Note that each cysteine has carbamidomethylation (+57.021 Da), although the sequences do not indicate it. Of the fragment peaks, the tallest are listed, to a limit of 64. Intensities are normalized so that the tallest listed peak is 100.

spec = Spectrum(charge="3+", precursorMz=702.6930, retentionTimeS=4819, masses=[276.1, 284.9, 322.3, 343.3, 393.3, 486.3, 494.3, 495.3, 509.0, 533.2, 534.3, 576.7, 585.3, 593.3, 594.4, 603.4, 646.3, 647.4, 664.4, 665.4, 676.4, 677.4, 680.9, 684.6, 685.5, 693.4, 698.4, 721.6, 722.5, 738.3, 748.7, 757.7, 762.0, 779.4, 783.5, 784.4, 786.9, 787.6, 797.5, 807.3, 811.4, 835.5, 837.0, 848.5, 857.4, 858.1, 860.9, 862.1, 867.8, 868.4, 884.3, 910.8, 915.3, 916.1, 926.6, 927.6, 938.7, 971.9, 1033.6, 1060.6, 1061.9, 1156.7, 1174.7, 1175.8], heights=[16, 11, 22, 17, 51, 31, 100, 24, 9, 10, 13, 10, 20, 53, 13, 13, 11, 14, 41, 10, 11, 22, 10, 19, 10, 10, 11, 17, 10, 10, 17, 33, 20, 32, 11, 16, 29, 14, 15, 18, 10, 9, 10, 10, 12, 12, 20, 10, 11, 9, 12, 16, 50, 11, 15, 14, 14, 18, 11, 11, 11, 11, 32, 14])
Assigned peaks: 322.3 is y2 +FR, 393.3 is y3 +A, 494.3 is y4 +T, 593.3 is y5 +V, 664.4 is y6 +A, 779.4 is y7 +D, 926.6 is y8 +F, 786.9 is y13++, 534.3 is b5, 647.4 is b6 +L, 1033.6 is b9 +EKE, 757.7 is b13++, 857.4 is b15++ +VT, 848.5 is b15-H2O++, 495.3 is y4 M+1, 594.4 is y5 M+1, 665.4 is y6 M+1
Likeliest peptide: TDLGFLEKEFFDAVTAFR
Confidence: very high, 99%
Alternative assignments: -
Modifications: none; Share of listed intensity explained: 41%; Bonds covered: 10 of 17; Precursor neutral mass: 2105.057 Da

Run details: Material from Cutibacterium granulosum DSM 20700 was analysed. Protein cleavage by trypsin. MS instrument: Orbitrap Fusion Lumos | fragmentation: CID. Fragments were measured at unit resolution, so match them within 0.5 m/z.